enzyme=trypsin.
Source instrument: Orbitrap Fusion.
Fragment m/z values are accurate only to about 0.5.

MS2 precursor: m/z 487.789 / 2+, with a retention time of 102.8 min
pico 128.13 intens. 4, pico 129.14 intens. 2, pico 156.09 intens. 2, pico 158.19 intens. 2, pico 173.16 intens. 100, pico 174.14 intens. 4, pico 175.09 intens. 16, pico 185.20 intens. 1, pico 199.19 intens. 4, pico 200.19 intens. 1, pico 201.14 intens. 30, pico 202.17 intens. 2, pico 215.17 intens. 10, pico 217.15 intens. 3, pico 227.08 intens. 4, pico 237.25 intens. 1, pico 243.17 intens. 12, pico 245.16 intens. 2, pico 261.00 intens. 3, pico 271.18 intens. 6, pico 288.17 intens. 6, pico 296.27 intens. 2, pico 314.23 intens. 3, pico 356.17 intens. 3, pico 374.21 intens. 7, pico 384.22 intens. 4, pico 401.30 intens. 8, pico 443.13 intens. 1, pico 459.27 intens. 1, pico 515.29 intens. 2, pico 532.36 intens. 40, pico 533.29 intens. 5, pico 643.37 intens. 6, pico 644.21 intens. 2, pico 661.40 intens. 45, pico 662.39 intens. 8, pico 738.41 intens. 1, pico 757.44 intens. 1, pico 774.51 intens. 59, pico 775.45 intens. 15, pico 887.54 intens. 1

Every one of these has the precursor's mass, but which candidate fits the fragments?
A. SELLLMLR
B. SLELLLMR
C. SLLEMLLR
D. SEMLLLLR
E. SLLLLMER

Best fit: C

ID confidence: 99%
Peak assignments: a(2) = 173.16, y(6) = 774.51, y(5) = 661.40, y(4) = 532.36, b(2) = 201.14, y(1) = 175.09, y(6) M+1 = 775.45, y(5) M+1 = 662.39, y(3) = 401.30, y(5)-H2O = 643.37, y(2)-NH3 = 271.18, y(2) = 288.17, y(4) M+1 = 533.29, y(3)-NH3 = 384.22, b(3) = 314.23, y(1)-NH3 = 158.19, y(5)-H2O M+1 = 644.21